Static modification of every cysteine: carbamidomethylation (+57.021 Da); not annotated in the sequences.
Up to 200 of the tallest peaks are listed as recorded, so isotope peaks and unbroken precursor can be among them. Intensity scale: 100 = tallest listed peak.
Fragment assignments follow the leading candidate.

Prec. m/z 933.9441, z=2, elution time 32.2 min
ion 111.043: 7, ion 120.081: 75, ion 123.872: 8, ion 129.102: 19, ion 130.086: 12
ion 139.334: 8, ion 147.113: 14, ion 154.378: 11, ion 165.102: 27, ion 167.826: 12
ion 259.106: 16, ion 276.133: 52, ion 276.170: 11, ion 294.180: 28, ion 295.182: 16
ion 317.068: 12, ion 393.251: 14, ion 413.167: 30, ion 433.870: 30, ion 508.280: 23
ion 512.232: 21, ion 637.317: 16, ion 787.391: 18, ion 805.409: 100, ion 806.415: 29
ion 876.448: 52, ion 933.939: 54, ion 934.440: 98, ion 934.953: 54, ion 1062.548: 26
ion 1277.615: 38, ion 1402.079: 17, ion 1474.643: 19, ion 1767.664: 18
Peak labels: 147.113 (y1+ +K), 294.180 (y2+ +F), 393.251 (y3+ +V), 508.280 (y4+ +D), 637.317 (y5+ +E), 805.409 (y7+ +PA), 876.448 (y8+ +A), 1277.615 (y12+), 276.133 (b2+ +FQ), 1474.643 (b14+), 129.102 (y1-H2O+), 130.086 (y1-NH3+), 276.170 (y2-H2O+), 787.391 (y7-H2O+), 259.106 (b2-NH3+), 413.167 (int(PAED)), 512.232 (int(PAEDV)), 120.081 (F immonium), 806.415 (y7+ M+1)
Candidate: FQENASEGKAPAEDVFK (almost certain, 99%)
Modifications: none
Monoisotopic mass: 1865.8796 Da
Protein's organism: Homo sapiens

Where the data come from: Sample source (organism): Homo sapiens. Digested with trypsin. Peptide fragmentation: HCD.